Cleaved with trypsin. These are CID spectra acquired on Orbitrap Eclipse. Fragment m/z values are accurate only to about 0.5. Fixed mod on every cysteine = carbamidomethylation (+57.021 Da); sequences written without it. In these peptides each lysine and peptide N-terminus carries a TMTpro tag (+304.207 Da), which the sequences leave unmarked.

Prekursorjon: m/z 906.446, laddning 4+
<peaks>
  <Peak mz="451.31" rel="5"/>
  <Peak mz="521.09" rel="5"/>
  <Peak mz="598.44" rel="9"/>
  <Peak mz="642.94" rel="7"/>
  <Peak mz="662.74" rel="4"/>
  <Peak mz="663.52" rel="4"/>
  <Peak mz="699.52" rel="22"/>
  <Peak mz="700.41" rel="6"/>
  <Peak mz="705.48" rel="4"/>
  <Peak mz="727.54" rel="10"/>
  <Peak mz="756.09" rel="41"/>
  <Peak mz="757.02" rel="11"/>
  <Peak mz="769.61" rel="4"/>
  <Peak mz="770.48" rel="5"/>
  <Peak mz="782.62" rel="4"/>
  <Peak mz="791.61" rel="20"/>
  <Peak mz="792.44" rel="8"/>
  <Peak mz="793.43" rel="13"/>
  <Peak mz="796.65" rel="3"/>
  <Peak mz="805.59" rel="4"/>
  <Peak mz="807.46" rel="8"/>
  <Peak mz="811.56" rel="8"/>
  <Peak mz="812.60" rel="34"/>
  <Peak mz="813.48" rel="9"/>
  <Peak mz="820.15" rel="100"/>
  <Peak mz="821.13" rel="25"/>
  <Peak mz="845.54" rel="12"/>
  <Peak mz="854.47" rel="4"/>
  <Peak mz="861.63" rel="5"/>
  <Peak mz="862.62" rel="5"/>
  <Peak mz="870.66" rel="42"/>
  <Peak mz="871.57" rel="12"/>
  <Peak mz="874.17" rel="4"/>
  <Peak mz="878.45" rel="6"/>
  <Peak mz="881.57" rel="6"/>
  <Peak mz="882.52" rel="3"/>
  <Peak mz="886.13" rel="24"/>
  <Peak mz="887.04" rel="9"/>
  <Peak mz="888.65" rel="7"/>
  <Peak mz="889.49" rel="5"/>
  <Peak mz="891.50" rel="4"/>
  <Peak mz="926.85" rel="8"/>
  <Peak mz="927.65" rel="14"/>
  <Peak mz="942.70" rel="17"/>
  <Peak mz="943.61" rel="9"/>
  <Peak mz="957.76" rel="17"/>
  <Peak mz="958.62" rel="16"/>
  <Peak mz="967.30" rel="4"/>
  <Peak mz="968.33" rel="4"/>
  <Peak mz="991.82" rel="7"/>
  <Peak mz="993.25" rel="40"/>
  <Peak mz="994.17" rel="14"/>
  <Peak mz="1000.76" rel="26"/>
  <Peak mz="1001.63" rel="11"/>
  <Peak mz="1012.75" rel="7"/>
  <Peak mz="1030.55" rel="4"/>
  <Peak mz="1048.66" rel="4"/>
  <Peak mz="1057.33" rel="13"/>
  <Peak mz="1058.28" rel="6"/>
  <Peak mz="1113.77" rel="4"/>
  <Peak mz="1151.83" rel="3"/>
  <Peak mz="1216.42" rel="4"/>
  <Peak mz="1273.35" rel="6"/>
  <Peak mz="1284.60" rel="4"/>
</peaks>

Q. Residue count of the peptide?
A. Number of residues: 25.

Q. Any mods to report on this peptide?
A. The answer is no.

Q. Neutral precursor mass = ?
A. From (m/z − 1.00728) × 4 we get 3621.755 Da.

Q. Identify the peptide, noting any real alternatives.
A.
#1 MCEEEEGDLLLFLTGQEEIDEACKR, 99%

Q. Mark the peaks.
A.
| m/z | ion |
|---|---|
| 820.15 | y11++ |
| 870.66 | y12++ |
| 756.09 | b10++ |
| 993.25 | b14++ |
| 812.60 | b11++ |
| 1000.76 | y14++ |
| 886.13 | b12++ |
| 791.61 | y10++ |
| 942.70 | b13++ |
| 1057.33 | y15++ |
| 727.54 | y9++ |
| 598.44 | y7++ |
| 1113.77 | y16++ |
| 1284.60 | b8+ |
| 854.47 | b4+ |